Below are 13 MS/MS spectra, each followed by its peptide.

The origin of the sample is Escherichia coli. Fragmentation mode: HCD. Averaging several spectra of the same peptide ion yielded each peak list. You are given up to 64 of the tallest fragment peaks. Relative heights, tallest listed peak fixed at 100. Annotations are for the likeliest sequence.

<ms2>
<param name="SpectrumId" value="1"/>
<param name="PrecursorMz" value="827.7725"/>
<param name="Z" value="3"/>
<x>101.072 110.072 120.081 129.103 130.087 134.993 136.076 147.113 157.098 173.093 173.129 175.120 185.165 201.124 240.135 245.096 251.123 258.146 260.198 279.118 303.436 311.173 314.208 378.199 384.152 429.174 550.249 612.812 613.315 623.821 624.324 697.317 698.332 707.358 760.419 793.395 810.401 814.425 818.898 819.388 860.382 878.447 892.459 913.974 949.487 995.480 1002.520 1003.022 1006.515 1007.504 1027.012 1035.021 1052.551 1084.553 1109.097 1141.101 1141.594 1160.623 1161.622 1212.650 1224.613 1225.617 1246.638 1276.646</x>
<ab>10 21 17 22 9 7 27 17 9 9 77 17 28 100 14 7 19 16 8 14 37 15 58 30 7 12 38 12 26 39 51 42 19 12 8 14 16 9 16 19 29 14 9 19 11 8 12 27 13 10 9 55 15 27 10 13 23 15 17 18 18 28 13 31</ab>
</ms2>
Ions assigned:
mz,ion
175.120,y1
810.401,y7
995.480,y9
1276.646,y12
707.358,y13++
814.425,y15++
878.447,y16++
913.974,y17++
949.487,y18++
1006.515,y19++
1035.021,y20++
1084.553,y21++
1141.101,y22++
201.124,b2
314.208,b3
1002.520,y10-CH4SO
1212.650,y12-CH4SO
1003.022,y20-CH4SO++
1052.551,y21-CH4SO++
1109.097,y22-CH4SO++
173.129,a2
101.072,Imm-Q
110.072,Imm-H
120.081,Imm-F
1141.594,y22++ isotope
Call: TVLVGNAAQTLHPIAGQGFNLGM[Oxidation]R
Confidence: 0.99
Lower-ranked matches: -

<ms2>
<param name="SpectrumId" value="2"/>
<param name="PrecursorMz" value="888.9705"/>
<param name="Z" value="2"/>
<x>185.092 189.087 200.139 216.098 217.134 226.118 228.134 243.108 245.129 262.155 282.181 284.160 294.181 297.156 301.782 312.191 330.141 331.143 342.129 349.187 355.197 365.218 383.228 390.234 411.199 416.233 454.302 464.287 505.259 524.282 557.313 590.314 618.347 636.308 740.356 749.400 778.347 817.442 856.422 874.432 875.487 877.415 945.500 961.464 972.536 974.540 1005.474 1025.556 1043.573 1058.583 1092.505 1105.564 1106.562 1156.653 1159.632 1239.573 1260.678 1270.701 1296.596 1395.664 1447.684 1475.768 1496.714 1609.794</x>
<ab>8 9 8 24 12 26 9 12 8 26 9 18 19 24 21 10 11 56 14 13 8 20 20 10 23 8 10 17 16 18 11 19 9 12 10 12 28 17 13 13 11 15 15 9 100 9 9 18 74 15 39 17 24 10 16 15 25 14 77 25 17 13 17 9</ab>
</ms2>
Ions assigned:
mz,ion
590.314,y5
817.442,y7
945.500,y8
1058.583,y9
1159.632,y10
1260.678,y11
1475.768,y13
189.087,b2
284.160,b3-H2O
Call: TSISQTTLQNLSNLEK
Confidence: 0.90
Lower-ranked matches: -

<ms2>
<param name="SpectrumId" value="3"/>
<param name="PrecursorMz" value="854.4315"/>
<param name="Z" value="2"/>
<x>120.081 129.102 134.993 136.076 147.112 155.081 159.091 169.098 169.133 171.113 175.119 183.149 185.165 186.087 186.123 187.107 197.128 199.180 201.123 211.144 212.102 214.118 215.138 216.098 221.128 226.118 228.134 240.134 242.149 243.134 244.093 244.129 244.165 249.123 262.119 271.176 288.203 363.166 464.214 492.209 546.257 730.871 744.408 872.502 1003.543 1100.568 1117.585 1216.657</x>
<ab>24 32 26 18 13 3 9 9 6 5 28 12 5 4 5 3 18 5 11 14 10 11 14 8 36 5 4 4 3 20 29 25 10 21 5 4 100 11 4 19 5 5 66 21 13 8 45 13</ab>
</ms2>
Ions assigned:
mz,ion
175.119,y1
288.203,y2
744.408,y6
872.502,y7
1003.543,y8
1117.585,y9
1216.657,y10
249.123,b2
363.166,b3
492.209,b4
271.176,y2-NH3
1100.568,y9-NH3
221.128,a2
464.214,a4
183.149,int PI-CO
186.123,int VN-CO
211.144,int PI
214.118,int VN
216.098,int NE-CO
244.093,int NE
262.119,int FN
120.081,Imm-F
Call: TFNEVNMKPIMDLR
Confidence: 0.99
Lower-ranked matches: -

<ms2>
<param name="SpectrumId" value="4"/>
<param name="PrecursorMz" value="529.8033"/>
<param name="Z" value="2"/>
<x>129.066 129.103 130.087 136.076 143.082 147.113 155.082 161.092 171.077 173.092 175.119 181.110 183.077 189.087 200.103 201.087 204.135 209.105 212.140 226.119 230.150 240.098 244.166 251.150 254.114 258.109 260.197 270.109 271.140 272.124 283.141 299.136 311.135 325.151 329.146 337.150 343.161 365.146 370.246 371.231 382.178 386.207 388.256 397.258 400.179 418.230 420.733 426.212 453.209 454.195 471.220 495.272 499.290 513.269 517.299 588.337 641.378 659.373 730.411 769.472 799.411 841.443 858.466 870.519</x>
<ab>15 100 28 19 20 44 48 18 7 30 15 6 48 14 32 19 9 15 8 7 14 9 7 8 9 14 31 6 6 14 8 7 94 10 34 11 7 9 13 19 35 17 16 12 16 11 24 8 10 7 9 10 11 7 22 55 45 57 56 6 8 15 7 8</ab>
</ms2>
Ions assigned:
mz,ion
147.113,y1
260.197,y2
397.258,y3
641.378,y5
769.472,y6
870.519,y7
189.087,b2
418.230,b4
799.411,b7
129.103,y1-H2O
130.087,y1-NH3
171.077,b2-H2O
272.124,b3-H2O
161.092,a2
Call: TSTKPFHLK
Confidence: 0.99
Lower-ranked matches: -

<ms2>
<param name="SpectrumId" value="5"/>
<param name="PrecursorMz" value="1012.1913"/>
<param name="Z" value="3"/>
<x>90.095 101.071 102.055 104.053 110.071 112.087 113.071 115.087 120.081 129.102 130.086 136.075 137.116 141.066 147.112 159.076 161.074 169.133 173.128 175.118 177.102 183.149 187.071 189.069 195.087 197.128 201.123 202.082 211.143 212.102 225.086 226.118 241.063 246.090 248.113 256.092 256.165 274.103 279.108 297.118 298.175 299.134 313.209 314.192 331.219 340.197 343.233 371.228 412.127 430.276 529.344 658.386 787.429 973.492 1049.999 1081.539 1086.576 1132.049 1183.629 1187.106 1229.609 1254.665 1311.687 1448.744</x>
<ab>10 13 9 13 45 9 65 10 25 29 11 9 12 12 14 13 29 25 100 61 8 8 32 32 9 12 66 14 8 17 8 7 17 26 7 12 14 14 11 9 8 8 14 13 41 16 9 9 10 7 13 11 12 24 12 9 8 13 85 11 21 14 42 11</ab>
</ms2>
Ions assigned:
mz,ion
175.118,y1
430.276,y4
529.344,y5
658.386,y6
787.429,y7
973.492,y9
1086.576,y10
1183.629,y11
1254.665,y12
1311.687,y13
1448.744,y14
1187.106,y23++
201.123,b2
371.228,b4
173.128,a2
343.233,a4
159.076,int GE-CO
183.149,int PL-CO
187.071,int GE
195.087,int HG
211.143,int PL
212.102,int PN
226.118,int GAP
256.165,int ALA
299.134,int SPN
340.197,int PNK
102.055,Imm-E
110.071,Imm-H
112.087,Imm-R-NH3
120.081,Imm-F
Call: TVIGFGSPNKAGKEEAHGAPLGEEEVALAR
Confidence: 0.99
Lower-ranked matches: -

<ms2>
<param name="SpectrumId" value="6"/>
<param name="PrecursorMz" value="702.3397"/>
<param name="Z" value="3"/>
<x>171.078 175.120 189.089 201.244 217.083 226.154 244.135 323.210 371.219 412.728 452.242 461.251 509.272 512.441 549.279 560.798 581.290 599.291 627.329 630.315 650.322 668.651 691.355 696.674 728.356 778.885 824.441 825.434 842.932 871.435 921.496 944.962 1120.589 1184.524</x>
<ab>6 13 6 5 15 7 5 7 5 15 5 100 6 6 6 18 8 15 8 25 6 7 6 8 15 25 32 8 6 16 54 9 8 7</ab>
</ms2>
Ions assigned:
mz,ion
175.120,y1
599.291,y5
824.441,y7
412.728,y7++
921.496,y8
461.251,y8++
1120.589,y11
560.798,y11++
728.356,y14++
778.885,y15++
842.932,y16++
871.435,y17++
944.962,y18++
630.315,y18+++
668.651,y19+++
217.083,b2
549.279,b5
650.322,b6
1184.524,b12
581.290,y5-H2O
452.242,y8-H2O++
189.089,a2
696.674,precursor-NH3+++
226.154,int PK
323.210,int PPK
509.272,int PPKGE
825.434,y7 isotope
Call: TDFGKTGYDGAAPPKGETHR
Confidence: 0.99
Lower-ranked matches: -

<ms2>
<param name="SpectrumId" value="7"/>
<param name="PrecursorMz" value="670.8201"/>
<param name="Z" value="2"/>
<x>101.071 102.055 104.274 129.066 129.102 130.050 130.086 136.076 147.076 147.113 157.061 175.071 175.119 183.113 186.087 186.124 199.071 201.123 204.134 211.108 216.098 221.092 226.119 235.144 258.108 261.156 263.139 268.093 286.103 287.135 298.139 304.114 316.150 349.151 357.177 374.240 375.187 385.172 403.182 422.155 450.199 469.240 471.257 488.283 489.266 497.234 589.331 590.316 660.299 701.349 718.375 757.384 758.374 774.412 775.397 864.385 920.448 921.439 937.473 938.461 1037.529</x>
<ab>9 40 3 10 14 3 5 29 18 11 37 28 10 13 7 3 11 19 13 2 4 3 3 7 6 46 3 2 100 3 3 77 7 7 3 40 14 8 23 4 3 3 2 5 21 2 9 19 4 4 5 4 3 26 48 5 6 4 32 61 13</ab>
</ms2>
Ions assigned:
mz,ion
147.113,y1
204.134,y2
261.156,y3
374.240,y4
489.266,y5
590.316,y6
718.375,y7
775.397,y8
938.461,y9
1037.529,y10
175.071,b2
304.114,b3
403.182,b4
129.102,y1-H2O
130.086,y1-NH3
186.124,y2-H2O
701.349,y7-NH3
757.384,y8-H2O
758.374,y8-NH3
920.448,y9-H2O
921.439,y9-NH3
157.061,b2-H2O
286.103,b3-H2O
385.172,b4-H2O
147.076,a2
375.187,a4
186.087,int GQ
221.092,int YG
235.144,int VY-CO
263.139,int VY
287.135,int GQT
298.139,int SEV-H2O
316.150,int SEV
349.151,int YGQ
450.199,int YGQT
101.071,Imm-Q
102.055,Imm-E
136.076,Imm-Y
Call: SSEVYGQTN[Deamidated]IGGK
Confidence: 0.99
Lower-ranked matches: -

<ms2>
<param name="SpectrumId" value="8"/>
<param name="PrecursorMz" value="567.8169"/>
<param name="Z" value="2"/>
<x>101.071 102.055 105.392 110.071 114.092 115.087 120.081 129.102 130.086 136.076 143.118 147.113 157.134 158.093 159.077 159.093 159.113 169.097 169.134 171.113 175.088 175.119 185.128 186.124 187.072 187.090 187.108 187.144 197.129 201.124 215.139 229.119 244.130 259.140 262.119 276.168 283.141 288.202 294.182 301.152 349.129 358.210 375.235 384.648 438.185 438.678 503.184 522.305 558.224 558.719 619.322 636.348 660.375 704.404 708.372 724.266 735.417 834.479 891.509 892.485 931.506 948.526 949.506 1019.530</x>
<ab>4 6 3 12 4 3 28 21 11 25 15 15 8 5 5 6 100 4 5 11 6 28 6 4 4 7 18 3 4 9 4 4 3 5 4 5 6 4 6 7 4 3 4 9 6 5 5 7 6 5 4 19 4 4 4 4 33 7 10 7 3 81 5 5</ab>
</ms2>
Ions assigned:
mz,ion
175.119,y1
276.168,y2
375.235,y3
522.305,y4
636.348,y5
735.417,y6
834.479,y7
891.509,y8
948.526,y9
187.108,b2
244.130,b3
301.152,b4
158.093,y1-NH3
259.140,y2-NH3
358.210,y3-NH3
619.322,y5-NH3
931.506,y9-NH3
169.097,b2-H2O
283.141,b4-H2O
159.113,a2
201.124,int VT
262.119,int NF
120.081,Imm-F
Call: SVGGVVNFVTR
Confidence: 0.99
Lower-ranked matches: -

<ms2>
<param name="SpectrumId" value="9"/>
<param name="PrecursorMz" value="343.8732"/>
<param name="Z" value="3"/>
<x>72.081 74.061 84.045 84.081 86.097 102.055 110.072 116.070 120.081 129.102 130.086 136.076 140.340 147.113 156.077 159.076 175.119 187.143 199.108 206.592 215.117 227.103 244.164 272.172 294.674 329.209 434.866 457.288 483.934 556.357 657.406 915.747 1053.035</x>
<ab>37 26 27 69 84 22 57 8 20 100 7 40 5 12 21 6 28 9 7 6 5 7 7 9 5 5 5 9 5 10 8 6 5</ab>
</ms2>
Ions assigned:
mz,ion
175.119,y1
272.172,y2
457.288,y4
556.357,y5
657.406,y6
329.209,y6++
159.076,b2
74.061,a1
72.081,Imm-V
84.081,Imm-K-NH3
86.097,Imm-L/I
Call: TGTLTVGKPR
Confidence: 0.99
Lower-ranked matches: -

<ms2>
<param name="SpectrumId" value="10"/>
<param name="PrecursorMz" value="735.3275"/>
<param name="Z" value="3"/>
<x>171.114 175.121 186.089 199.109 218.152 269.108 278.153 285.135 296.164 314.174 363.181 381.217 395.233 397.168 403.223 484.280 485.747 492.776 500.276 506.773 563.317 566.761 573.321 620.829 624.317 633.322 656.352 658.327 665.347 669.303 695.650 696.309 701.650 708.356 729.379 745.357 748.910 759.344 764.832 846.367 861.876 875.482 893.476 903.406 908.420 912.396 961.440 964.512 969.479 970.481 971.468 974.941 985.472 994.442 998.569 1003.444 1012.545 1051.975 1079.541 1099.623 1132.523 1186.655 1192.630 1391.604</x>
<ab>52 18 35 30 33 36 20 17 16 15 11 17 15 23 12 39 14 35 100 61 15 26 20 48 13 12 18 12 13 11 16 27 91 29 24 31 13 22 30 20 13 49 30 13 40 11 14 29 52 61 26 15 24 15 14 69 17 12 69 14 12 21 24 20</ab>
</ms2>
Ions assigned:
mz,ion
218.152,y2
381.217,y3
658.327,y5
745.357,y6
908.420,y7
1132.523,y9
566.761,y9++
1391.604,y12
696.309,y12++
764.832,y13++
846.367,y14++
974.941,y17++
1003.444,y18++
669.303,y18+++
1051.975,y19++
701.650,y19+++
199.109,b2
912.396,b17++
994.442,y18-H2O++
171.114,a2
Call: TPGGSLYHSGDSHYSNYYAK
Confidence: 0.99
Lower-ranked matches: -

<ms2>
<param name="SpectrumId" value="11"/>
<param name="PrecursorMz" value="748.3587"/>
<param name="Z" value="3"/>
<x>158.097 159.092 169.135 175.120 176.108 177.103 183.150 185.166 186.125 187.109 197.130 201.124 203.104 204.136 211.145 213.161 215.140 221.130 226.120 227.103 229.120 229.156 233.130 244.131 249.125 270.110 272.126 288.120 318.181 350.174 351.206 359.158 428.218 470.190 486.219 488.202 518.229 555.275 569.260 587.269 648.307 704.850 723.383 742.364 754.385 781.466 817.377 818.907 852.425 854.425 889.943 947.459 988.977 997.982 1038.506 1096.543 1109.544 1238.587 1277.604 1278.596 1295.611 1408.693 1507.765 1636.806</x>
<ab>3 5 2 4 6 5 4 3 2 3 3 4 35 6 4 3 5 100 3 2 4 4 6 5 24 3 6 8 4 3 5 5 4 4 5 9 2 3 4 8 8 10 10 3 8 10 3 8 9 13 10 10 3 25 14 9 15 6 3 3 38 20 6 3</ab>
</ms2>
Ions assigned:
mz,ion
204.136,y2
351.206,y3
176.108,y3++
723.383,y6
852.425,y7
1038.506,y8
1109.544,y9
555.275,y9++
1238.587,y10
1295.611,y11
648.307,y11++
1408.693,y12
704.850,y12++
1507.765,y13
754.385,y13++
1636.806,y14
818.907,y14++
854.425,y15++
889.943,y16++
947.459,y17++
997.982,y18++
249.125,b2
350.174,b3
186.125,y2-H2O
187.109,y2-NH3
1277.604,y11-H2O
988.977,y18-H2O++
518.229,b5-H2O
817.377,b8-H2O
221.130,a2
742.364,precursor-H2O+++
185.166,int VI-CO
201.124,int EV-CO
213.161,int VI
229.120,int EV
270.110,int TDA-H2O
272.126,int AAE
288.120,int TDA
359.158,int TDAA
159.092,Imm-W
1278.596,y11-H2O isotope
Call: TFTDAAEVIGEAWESREFGK
Confidence: 0.99
Lower-ranked matches: -

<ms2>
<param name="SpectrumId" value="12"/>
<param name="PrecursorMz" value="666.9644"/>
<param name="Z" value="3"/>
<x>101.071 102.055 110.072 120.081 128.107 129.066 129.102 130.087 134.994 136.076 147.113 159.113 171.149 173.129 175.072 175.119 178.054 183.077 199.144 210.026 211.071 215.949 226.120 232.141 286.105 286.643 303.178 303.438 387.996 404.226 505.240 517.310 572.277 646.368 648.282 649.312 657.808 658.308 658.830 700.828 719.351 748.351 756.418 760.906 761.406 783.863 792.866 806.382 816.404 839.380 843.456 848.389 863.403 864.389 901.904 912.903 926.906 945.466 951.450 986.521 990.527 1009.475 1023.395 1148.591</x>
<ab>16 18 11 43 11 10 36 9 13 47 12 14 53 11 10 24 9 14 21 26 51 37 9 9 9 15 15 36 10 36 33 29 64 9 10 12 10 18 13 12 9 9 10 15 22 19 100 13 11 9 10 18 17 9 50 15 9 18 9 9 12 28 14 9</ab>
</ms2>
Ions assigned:
mz,ion
175.119,y1
572.277,y5
286.643,y5++
719.351,y6
806.382,y7
863.403,y8
783.863,y14++
175.072,b2
1023.395,b9
912.903,b17++
286.105,b3-H2O
102.055,Imm-E
120.081,Imm-F
Call: SSEEGFRDDIGSFPNGER
Confidence: 0.99
Lower-ranked matches: -

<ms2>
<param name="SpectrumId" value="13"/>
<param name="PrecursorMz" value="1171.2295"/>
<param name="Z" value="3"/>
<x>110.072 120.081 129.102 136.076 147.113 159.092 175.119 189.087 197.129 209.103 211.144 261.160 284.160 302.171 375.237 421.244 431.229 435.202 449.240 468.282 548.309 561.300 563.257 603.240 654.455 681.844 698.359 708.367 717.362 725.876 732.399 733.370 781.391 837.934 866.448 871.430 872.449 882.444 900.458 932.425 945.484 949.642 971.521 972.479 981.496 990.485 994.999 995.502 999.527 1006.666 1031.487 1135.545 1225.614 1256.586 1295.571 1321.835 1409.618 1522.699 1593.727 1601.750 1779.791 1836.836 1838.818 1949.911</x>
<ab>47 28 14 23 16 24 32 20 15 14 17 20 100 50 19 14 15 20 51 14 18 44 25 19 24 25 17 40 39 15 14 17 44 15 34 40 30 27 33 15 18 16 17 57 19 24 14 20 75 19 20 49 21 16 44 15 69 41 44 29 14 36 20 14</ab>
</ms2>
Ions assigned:
mz,ion
175.119,y1
375.237,y3
561.300,y5
708.367,y6
871.430,y7
972.479,y8
1135.545,y9
1295.571,y10
189.087,b2
302.171,b3
449.240,b4
548.309,b5
900.458,b8
999.527,b9
1225.614,b11
681.844,b12++
717.362,b13++
781.391,b14++
837.934,b15++
866.448,b16++
994.999,b18++
284.160,b3-H2O
431.229,b4-H2O
882.444,b8-H2O
421.244,a4
971.521,a9
197.129,int VP
209.103,int HA
261.160,int IF
435.202,int PEHA
563.257,int PEHAQ
110.072,Imm-H
120.081,Imm-F
136.076,Imm-Y
159.092,Imm-W
995.502,b18++ isotope
Call: STIFVQSHVPEHAQLGWALN[Deamidated]C[Carbamidomethyl]YTYFGELSR
Confidence: 0.85
Lower-ranked matches: STIFVQSHVPEHAQ[Deamidated]LGWALNC[Carbamidomethyl]YTYFGELSR (0.10)